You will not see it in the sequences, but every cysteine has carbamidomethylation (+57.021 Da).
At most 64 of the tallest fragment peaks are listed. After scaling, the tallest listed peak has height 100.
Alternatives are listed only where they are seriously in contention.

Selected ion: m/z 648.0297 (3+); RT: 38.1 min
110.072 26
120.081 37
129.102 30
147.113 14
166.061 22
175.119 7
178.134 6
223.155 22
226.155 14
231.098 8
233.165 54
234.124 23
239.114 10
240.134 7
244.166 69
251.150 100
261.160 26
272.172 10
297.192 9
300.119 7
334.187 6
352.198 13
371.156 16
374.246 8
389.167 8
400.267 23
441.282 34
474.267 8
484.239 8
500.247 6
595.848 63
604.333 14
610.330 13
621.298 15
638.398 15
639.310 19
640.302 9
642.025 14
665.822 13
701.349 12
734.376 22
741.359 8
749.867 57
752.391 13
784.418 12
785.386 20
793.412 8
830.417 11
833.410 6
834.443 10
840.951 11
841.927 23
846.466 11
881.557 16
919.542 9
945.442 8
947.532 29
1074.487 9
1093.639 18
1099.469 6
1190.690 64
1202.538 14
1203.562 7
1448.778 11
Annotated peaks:
| m/z | ion |
|---|---|
| 147.113 | y1 |
| 244.166 | y2 |
| 881.557 | y8 |
| 441.282 | y8²⁺ |
| 1093.639 | y10 |
| 1190.690 | y11 |
| 595.848 | y11²⁺ |
| 846.466 | y16²⁺ |
| 251.150 | b2 |
| 352.198 | b3 |
| 639.310 | b6 |
| 752.391 | b7 |
| 793.412 | b15²⁺ |
| 129.102 | y1-H2O |
| 226.155 | y2-H2O |
| 334.187 | b3-H2O |
| 621.298 | b6-H2O |
| 734.376 | b7-H2O |
| 784.418 | b15-H2O²⁺ |
| 840.951 | b16-H2O²⁺ |
| 223.155 | a2 |
| 642.025 | precursor-H2O³⁺ |
| 231.098 | internal-TE |
| 239.114 | internal-HT |
| 389.167 | internal-TESA |
| 110.072 | imm(H) |
Peptide call: LHTESALPPDGRPTLLPK
Confidence: 0.99
Not ruled out: none found
Calculated mass: 1941.0684 Da; Bonds covered: 9 of 17; Source protein: Ectonucleotide pyrophosphatase/phosphodiesterase family member 7 (ENPP7, Q6UWV6); Protein positions: 413-430; Species: Homo sapiens; Precursor neutral mass: 1941.067 Da; Order taken from the database: L1-H2, E4-A6, P9-D10, G11-L15

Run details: Sample from Homo sapiens. The experiment used HCD for fragmentation.